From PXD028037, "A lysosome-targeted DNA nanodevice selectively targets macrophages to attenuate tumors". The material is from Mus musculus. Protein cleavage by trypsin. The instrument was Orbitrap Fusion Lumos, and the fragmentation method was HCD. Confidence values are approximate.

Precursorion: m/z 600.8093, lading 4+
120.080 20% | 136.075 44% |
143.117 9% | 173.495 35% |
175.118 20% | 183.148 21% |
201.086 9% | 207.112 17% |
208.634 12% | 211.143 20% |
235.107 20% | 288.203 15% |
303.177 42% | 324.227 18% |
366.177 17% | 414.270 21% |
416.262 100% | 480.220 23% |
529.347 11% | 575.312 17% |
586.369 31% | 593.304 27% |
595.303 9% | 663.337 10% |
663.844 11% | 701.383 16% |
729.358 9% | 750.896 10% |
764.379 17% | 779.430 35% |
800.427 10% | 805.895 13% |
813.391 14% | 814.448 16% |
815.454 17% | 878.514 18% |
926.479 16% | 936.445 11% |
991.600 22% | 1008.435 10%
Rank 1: DIHNIYGLYVHMATADGLIQR - 99%
PTMs: none; Molecular formula: C107H166N30O31S; Theoretical neutral mass: 2399.2056 Da; Precursor error: +1.0 ppm; Matched intensity: 55%; Neutral mass: 2399.208 Da
Fragment ions: Y immonium = 136.075; y1 = 175.118; y3(2+) = 208.634; y2 = 303.177; b3 = 366.177; y3 = 416.262; b4 = 480.220; y4 = 529.347; y5 = 586.369; b5 = 593.304; b11(2+) = 663.337; b11(2+) M+1 = 663.844; y6 = 701.383; y13-NH3(2+) = 729.358; b13(2+) = 764.379; b14-H2O(2+) = 805.895; b7 = 813.391; b8 = 926.479; b17(2+) = 936.445